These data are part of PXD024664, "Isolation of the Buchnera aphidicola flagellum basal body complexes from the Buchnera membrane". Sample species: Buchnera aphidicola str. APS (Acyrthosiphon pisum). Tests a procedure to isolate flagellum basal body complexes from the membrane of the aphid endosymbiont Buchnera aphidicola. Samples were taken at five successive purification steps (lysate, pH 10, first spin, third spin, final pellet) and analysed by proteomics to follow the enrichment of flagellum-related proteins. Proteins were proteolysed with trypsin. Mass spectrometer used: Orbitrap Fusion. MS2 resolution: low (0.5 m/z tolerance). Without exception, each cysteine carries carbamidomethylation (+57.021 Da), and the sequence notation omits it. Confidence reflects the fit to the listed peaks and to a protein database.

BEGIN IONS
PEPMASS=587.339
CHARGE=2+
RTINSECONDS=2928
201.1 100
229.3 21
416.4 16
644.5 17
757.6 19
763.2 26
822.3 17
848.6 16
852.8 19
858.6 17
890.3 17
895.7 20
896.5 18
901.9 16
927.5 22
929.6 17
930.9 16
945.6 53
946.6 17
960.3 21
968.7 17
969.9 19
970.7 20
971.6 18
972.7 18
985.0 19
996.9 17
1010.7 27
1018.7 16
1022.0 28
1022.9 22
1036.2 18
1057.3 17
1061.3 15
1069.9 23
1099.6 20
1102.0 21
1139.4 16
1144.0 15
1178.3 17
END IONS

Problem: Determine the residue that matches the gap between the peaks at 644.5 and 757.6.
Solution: They sit 113.1 apart, and that matches leucine or isoleucine (L/I) (residue mass 113.1).

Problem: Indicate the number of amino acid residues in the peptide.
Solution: It contains 11 residues.

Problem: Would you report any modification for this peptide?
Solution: No, there is none to report.

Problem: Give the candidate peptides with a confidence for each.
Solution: DISTLLDLGVK
Conf.: 99%

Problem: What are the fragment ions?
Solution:
m/z 416.4: y4
m/z 644.5: y6
m/z 757.6: y7
m/z 858.6: y8
m/z 945.6: y9
m/z 229.3: b2
m/z 201.1: a2
m/z 946.6: y9 isotope

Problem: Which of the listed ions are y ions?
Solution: y4, y6, y7, y8 and y9.

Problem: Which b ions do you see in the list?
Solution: b2.

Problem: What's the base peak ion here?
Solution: The ion a2 accounts for m/z 201.1: the first 2 residues (DI), charge 1+, minus CO.

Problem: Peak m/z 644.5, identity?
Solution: Ion y6 is the peak at m/z 644.5: the last 6 residues (LDLGVK), charge 1+.